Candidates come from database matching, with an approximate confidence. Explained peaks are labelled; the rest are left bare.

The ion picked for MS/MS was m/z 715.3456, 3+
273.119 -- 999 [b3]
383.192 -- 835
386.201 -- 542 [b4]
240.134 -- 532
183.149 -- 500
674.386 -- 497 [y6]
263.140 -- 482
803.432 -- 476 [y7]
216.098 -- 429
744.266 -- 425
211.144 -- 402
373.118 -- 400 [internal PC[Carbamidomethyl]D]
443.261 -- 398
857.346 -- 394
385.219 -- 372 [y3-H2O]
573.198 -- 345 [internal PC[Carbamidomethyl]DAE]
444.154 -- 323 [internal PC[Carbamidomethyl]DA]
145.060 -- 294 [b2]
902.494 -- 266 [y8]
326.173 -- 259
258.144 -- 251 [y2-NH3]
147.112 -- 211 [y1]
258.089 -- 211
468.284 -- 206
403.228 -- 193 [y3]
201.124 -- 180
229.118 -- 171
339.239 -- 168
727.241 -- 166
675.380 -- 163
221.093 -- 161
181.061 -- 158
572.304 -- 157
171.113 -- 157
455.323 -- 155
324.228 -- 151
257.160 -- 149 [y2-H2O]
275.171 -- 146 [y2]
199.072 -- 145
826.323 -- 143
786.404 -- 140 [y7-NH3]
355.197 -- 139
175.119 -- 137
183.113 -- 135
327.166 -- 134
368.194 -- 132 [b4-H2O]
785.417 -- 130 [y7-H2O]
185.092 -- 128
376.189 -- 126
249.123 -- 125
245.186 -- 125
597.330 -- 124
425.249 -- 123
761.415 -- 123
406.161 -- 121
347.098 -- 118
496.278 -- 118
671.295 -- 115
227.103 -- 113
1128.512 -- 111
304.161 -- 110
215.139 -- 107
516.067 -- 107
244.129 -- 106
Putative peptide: SGQIPC[Carbamidomethyl]DAEGNLVEGTIQQK (prob. 90%)
Theoretical neutral mass: 2143.0215 Da
Error: -3.1 ppm
Bond coverage: 9 of 19
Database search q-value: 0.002
Protein match: 2-iminobutanoate/2-iminopropanoate deaminase (MMYC01_202350, A0A175WEF5)
Cleavage: one end was not made by the enzyme

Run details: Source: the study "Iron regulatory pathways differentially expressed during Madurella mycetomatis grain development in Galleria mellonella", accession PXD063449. The sample originates from Madurella mycetomatis. Sample details: strain: MM55; material: mycelia; treatment: iron limitation; time: 7 days; medium: iron-deplete yeast nitrogen base with glucose and glutamine, pH 6.5; extract: SDS lysate, FASP tryptic digest. Digestion: trypsin. The instrument was Q Exactive, and the fragmentation method was HCD.